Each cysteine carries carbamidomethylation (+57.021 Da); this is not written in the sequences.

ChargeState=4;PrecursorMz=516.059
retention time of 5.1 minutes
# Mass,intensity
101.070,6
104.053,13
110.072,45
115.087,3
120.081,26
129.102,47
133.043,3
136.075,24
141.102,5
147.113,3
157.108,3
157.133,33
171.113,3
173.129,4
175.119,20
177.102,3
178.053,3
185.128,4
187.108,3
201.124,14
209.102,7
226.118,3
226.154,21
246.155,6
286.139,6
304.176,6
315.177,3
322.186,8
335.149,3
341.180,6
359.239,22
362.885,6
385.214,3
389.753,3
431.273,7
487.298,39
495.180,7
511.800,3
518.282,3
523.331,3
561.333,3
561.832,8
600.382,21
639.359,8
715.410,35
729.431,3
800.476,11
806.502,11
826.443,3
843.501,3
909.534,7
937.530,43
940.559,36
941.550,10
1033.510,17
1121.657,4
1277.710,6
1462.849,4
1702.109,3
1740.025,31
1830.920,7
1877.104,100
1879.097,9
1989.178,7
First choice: AIHAKRVTIMPKDIQLAR (prob. 99%)
Modified residues: none | Monoisotopic mass: 2060.2041 Da | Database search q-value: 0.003 | Neutral mass: 2060.207 Da | Order not fixed by the main ion series: A1-I2, A4-M10
Peak identities:
m/z 101.07: Q immonium
m/z 104.05: M immonium
m/z 110.07: H immonium
m/z 157.11: y1-H2O
m/z 157.13: a2
m/z 173.13: int VT-CO
m/z 175.12: y1
m/z 185.13: b2
m/z 201.12: int VT
m/z 209.10: int HA
m/z 226.15: int PK
m/z 246.16: y2
m/z 304.18: b3-H2O
m/z 322.19: b3
m/z 341.18: int PKD
m/z 359.24: y3
m/z 487.30: y4
m/z 511.80: precursor-NH3^4
m/z 561.33: b10^2
m/z 600.38: y5
m/z 715.41: y6
m/z 843.50: y7
m/z 940.56: y8
m/z 1121.66: b10
m/z 1740.03: y15

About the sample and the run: The sample material stems from Mus musculus. Recorded for this sample: extract: 80% acetonitrile supernatant, HLB solid phase extraction, reduced and alkylated peptides. Enzyme field: none; sample not digested. For these measurements the instrument was Q Exactive.